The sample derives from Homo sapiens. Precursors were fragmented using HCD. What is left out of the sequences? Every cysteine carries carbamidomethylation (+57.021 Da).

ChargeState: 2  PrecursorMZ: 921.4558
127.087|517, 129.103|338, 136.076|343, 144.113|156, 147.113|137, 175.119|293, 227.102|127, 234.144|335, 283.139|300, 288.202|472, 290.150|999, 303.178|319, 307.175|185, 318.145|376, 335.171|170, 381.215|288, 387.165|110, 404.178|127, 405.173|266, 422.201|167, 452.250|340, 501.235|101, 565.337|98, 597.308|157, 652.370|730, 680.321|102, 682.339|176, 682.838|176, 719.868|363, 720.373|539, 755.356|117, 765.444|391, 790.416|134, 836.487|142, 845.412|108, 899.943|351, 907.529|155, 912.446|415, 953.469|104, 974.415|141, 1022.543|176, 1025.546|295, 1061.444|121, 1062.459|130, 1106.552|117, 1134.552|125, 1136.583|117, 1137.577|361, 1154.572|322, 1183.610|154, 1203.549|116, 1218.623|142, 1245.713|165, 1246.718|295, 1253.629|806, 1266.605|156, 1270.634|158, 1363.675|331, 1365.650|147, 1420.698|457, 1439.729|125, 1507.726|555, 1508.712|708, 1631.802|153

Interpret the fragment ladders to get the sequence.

Neutral precursor mass: 1840.897 Da, from m/z 921.4558 at charge 2+.

y ladder, read from the C-terminal end, beginning with water plus a proton (19.018):
y1 147.113: +128.095 = K
y2 234.144: +87.031 = S
y3 381.215: +147.071 = F
y4 452.250: +71.035 = A
y5 565.337: +113.087 = L/I
y6 652.370: +87.033 = S
y7 765.444: +113.074 = L/I
y8 836.487: +71.043 = A
y9 907.529: +71.042 = A
y10 1022.543: +115.014 = D
y11 1137.577: +115.034 = D
y12 1266.605: +129.028 = E
y13 1363.675: +97.070 = P
y14 1420.698: +57.023 = G
y15 1507.726: +87.028 = S
Final y -> MH+: 334.18 = a gap, left open

b series (read from the N-terminus; start 1.007, a proton):
b? 335.171: +334.164 = a gap, left open
b? 422.201: +87.030 = S

The steps fix <gap 334.164>SGPEDDAALSLAFSK, where a mass stands for residues that they leave open. Any L could be I.

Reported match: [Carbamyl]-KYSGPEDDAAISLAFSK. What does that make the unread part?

Gap 334.164 -> [Carbamyl]-KY (334.164)
Whole peptide: calculated 1840.884 Da, measured 1840.897.

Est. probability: 0.90
Fragment annotation: 652.370: y6; 1507.726: y15; 1420.698: y14; 912.446: p-H2O++; 765.444: y7; 318.145: b2-NH3; 1137.577: y11; 136.076: imm(Y); 452.250: y4; 129.103: y1-H2O; 234.144: y2; 1363.675: y13; 381.215: y3; 405.173: b3-NH3; 307.175: a2; 682.838: y13++ M+1; 1022.543: y10; 682.339: y13++; 335.171: b2; 422.201: b3; 1266.605: y12; 144.113: a1; 907.529: y9; 836.487: y8; 147.113: y1; 227.102: int(PE); 565.337: y5